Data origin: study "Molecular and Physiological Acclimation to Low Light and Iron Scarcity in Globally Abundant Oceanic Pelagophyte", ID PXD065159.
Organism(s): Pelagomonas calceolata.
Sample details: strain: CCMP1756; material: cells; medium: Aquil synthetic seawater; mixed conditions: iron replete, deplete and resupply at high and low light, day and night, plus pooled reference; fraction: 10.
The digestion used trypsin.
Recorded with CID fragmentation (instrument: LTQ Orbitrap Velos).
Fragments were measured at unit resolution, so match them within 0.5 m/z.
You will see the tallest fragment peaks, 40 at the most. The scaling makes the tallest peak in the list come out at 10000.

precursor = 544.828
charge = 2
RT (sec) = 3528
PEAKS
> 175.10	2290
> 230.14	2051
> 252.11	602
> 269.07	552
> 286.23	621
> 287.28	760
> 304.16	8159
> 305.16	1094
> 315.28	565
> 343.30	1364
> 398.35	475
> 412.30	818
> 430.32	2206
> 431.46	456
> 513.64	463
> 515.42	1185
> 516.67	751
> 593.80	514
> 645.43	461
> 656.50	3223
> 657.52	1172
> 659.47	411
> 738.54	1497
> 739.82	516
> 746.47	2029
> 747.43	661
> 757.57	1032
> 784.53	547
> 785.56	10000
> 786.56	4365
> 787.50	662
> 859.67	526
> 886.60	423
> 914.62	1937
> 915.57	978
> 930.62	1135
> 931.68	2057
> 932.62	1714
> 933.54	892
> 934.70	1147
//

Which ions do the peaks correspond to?
175.10 is y1 | 286.23 is y2-H2O | 287.28 is y2-NH3 | 304.16 is y2 | 315.28 is a1 | 343.30 is b1 | 412.30 is b2-H2O | 430.32 is b2 | 431.46 is b2 13C | 515.42 is a3 | 656.50 is b4 | 657.52 is b4 13C | 659.47 is y5 | 746.47 is y6 | 747.43 is y6 13C | 757.57 is a5 | 785.56 is b5 | 786.56 is b5 13C | 886.60 is a6 | 914.62 is b6 | 915.57 is b6 13C

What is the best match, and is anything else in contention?
[TMT6plex]-LSILEER [fairly high]

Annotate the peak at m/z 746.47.
The signal at m/z 746.47 is annotated y6: the last 6 residues (SILEER), charge 1+.